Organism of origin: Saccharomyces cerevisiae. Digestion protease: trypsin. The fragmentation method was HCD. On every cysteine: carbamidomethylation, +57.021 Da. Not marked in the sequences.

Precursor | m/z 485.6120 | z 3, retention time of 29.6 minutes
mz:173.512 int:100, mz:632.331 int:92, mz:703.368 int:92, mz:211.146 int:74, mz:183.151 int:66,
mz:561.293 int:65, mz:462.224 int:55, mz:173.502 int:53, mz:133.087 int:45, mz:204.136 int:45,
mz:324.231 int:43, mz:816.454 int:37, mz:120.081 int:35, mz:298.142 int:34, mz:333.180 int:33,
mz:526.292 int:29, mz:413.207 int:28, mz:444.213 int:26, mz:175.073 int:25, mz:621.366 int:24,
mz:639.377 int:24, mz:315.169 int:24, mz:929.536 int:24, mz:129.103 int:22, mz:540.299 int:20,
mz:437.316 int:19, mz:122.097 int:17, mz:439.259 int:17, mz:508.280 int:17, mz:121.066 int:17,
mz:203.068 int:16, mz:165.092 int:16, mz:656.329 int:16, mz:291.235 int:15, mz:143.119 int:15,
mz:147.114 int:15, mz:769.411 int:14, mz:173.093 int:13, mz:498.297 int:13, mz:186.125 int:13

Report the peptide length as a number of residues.
Its length is 14 residues.

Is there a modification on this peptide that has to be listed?
Modifications to report: none.

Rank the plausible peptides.
DSLPLLLAAVEEGK
Match confidence: very strong
Alternative assignments: none

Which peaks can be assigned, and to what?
{"129.103": "y1-H2O", "147.114": "y1", "175.073": "a2", "183.151": "int. LP-CO", "186.125": "y2-H2O", "203.068": "b2", "204.136": "y2", "211.146": "int. LP", "298.142": "b3-H2O", "315.169": "y3-H2O", "324.231": "int. LPL", "333.180": "y3", "413.207": "b4", "437.316": "int. LPLL", "444.213": "y4-H2O", "462.224": "y4", "498.297": "a5", "508.280": "b5-H2O", "526.292": "b5", "561.293": "y5", "621.366": "b6-H2O", "632.331": "y6", "639.377": "b6", "703.368": "y7", "816.454": "y8", "929.536": "y9"}

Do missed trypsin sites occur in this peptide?
None.

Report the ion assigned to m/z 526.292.
Ion: b5. m/z: 526.292. Corresponds to the first 5 residues (DSLPL), charge 1+.

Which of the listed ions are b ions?
b2, b4, b5 and b6.

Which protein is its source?
Multifunctional protein URA2 (URA2, P07259), residues 1742 to 1755.